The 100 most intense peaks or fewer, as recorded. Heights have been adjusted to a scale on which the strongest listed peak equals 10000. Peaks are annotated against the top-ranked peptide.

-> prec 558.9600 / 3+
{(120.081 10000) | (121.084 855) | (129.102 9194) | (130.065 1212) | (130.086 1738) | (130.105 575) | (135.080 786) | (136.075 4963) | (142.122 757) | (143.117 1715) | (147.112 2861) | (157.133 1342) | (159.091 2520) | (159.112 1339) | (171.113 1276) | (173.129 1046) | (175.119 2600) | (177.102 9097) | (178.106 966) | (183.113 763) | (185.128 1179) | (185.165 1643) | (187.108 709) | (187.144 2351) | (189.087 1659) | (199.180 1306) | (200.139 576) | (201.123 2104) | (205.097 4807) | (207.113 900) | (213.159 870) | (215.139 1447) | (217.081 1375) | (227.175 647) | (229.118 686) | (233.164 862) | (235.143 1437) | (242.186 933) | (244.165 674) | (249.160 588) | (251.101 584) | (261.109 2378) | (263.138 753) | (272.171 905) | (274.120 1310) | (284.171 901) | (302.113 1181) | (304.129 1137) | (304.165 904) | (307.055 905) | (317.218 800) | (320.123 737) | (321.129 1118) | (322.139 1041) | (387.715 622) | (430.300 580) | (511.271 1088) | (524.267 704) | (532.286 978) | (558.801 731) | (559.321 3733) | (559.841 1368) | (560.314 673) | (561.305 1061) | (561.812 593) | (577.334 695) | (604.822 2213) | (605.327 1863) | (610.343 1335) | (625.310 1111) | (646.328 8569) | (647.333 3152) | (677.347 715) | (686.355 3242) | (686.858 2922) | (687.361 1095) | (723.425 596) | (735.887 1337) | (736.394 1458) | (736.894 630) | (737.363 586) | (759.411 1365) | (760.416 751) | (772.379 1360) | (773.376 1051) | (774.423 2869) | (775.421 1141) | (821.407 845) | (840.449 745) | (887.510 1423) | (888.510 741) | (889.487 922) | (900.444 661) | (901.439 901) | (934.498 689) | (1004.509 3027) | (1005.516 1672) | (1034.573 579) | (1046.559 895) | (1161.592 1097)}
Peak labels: y1 (175.119) | y2 (272.171) | y5 (646.328) | y6 (774.423) | y6^2+ (387.715) | y7 (887.510) | y8 (1034.573) | y9^2+ (561.305) | y10^2+ (604.822) | y11^2+ (686.355) | y12^2+ (735.887) | b2 (205.097) | b3 (304.165) | b8 (901.439) | y11-H2O^2+ (677.347) | a2 (177.102) | int. SSF-H2O (304.129) | int. SSF (322.139) | imm. F (120.081) | imm. Y (136.075) | imm. F 13C (121.084) | a2 13C (178.106) | y10^2+ 13C (605.327) | y5 13C (647.333) | y11^2+ 13C (686.858) | y11^2+ 13C2 (687.361) | y12^2+ 13C (736.394) | y12^2+ 13C2 (736.894) | y6 13C (775.421) | y7 13C (888.510)
Candidates:
1) GFVYSSFLKPYNPR, probability 0.99
PTMs: none
Elemental formula: C81H115N19O20
Mass error: +1.0 ppm
Backbone bonds with an ion: 10 of 13
Measured neutral mass: 1673.858 Da

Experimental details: The study covers Homo sapiens and Mus musculus. Proteins were proteolysed with trypsin. What were the spectra measured on? Q Exactive.